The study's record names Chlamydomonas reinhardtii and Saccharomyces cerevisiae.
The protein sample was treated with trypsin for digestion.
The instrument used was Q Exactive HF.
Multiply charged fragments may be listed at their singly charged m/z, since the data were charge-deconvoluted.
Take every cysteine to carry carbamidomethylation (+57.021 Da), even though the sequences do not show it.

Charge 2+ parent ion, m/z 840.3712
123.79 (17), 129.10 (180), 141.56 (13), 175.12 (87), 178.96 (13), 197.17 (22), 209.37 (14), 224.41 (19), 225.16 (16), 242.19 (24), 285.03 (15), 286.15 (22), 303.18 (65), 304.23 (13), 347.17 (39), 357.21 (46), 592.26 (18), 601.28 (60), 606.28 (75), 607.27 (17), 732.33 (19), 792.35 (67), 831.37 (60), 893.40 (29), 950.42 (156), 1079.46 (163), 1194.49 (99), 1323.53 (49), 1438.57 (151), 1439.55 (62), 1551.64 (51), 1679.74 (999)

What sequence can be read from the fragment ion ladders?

With a charge of 2+, the precursor at m/z 840.3712 amounts to 1678.728 Da as a neutral molecule.

The y ions, taken from the C-terminus, build up from water plus a proton (19.018):
y1 175.12: +156.10 = R
y2 303.18: +128.06 = Q
y? 606.28: +303.10 = an unassigned stretch
y? 792.35: +186.07 = possibly W, or A + D, or E + G
y? 893.40: +101.05 = T
y? 950.42: +57.02 = G
y? 1079.46: +129.04 = E
y? 1194.49: +115.03 = D
y? 1323.53: +129.04 = E
y? 1438.57: +115.04 = D
y? 1551.64: +113.07 = L/I
Remaining mass between the last y ion and MH+: 128.10 = K

b ladder, starting at 1.007 for a proton, read from the N-terminus:
b2 242.19: +241.18 = possibly K + L/I
b3 357.21: +115.02 = D
b5 601.28: +244.07 = possibly D + E, or M(+15.99) + P

These singly charged ions give only part of the sequence: KLDEDEGT<186.07><303.10>QR. Mass does not tell L from I, so L stands for either.

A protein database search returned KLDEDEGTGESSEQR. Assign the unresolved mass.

- GE: calculated 186.064, observed 186.07
- SSE: calculated 303.107, observed 303.10
Its calculated mass is 1678.728 Da, and the precursor gives 1678.728.

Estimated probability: 99%
Peaks accounted for:
- y1, 175.12
- y2, 303.18
- y5, 606.28
- y7, 792.35
- y8, 893.40
- y9, 950.42
- y10, 1079.46
- y11, 1194.49
- y12, 1323.53
- y13, 1438.57
- y14, 1551.64
- b2, 242.19
- b3, 357.21
- b5, 601.28
- y2-NH3, 286.15
- b2-NH3, 225.16
- p-H2O 2+, 831.37
- p, 1679.74